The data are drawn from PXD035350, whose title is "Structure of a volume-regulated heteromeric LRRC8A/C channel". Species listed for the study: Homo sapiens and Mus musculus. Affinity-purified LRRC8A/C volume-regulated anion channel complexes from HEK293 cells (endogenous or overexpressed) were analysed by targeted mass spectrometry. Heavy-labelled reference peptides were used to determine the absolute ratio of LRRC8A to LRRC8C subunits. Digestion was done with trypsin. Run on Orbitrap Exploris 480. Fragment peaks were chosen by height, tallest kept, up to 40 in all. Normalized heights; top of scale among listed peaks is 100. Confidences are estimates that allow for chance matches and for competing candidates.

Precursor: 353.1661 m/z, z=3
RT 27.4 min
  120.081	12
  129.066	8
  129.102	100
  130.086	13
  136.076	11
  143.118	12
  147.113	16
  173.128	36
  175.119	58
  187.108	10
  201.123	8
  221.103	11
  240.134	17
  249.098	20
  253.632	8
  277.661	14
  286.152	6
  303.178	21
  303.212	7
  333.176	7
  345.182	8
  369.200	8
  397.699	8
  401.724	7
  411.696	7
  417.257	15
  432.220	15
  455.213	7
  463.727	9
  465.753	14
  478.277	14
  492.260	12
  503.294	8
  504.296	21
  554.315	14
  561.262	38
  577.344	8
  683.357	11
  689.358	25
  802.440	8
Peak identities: 175.119: y1+ +R | 303.212: y2+ +K | 417.257: y3+ +N | 554.315: y4+ +H | 277.661: y4++ | 683.357: y5+ +E | 463.727: y7++ +NE | 333.176: y5-H2O++ | 397.699: y6-H2O++ | 455.213: y7-NH3++
Top candidate: MNEEHNKR, almost certain
Elemental formula: C41H68N16O15S
Theoretical neutral mass: 1056.4771 Da
Error: -0.6 ppm
Intensity explained: 23%
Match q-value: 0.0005
Residues the ladder does not order: N2-E3